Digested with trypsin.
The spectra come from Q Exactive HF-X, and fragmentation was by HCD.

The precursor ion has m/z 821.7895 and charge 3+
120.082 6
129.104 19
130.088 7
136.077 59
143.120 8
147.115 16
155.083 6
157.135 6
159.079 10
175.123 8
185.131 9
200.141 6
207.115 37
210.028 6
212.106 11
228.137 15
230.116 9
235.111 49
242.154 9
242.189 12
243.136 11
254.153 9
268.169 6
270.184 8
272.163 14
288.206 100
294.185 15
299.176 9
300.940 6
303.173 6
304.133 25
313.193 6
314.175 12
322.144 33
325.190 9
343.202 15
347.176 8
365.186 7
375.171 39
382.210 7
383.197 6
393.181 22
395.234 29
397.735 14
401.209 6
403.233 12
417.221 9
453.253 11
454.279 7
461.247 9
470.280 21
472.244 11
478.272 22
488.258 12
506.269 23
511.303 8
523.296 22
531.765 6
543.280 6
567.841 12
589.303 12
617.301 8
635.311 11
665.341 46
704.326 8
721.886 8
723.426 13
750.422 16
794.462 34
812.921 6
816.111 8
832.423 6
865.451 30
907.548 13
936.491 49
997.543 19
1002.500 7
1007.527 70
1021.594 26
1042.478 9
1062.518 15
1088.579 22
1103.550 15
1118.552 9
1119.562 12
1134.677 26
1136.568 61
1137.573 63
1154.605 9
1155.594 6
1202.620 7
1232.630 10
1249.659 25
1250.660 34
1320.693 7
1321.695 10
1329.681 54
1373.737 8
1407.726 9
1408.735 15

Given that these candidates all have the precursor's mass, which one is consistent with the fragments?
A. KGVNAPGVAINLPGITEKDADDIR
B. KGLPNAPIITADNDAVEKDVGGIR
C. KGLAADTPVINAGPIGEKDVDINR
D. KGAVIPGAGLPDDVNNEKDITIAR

A, which is KGVNAPGVAINLPGITEKDADDIR. Matches among the b and y ions: 23 for A, 2 for B, 0 for C and 0 for D.

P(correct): 99%
Matched peaks:
| m/z | ion |
|---|---|
| 175.123 | y1 |
| 228.137 | int. GVA |
| 254.153 | int. PGV |
| 268.169 | b3-NH3 |
| 272.163 | int. GIT |
| 288.206 | y2 |
| 299.176 | int. AIN |
| 325.190 | int. NLP |
| 382.210 | b4-NH3 |
| 397.735 | b9++ |
| 401.209 | int. GITE |
| 403.233 | y3 |
| 453.253 | b5-NH3 |
| 454.279 | b10++ |
| 470.280 | b5 |
| 511.303 | b11++ |
| 531.765 | y9++ |
| 567.841 | b12++ |
| 589.303 | y5 |
| 665.341 | y12++ |
| 704.326 | y6 |
| 721.886 | y13++ |
| 723.426 | b8 |
| 794.462 | b9 |
| 816.111 | precursor-NH3+++ |
| 832.423 | y7 |
| 907.548 | b10 |
| 997.543 | y19++ |
| 1021.594 | b11 |
| 1062.518 | y9 |
| 1088.579 | b22++ |
| 1134.677 | b12 |
| 1232.630 | y11 |
| 1329.681 | y12 |
Likely interfering peptide: YASALEAADNIQTFK, charge 2, m/z 821.42; its peaks: y1 147.115, b2 235.111, y2 294.185, b3 322.144, b4 393.181, y3 395.234, b5 506.269, y4 523.296, b6 635.311, y6 750.422, y7 865.451, y8 936.491, y9 1007.527, y10 1136.568, y11 1249.659, y12 1320.693, y13 1407.726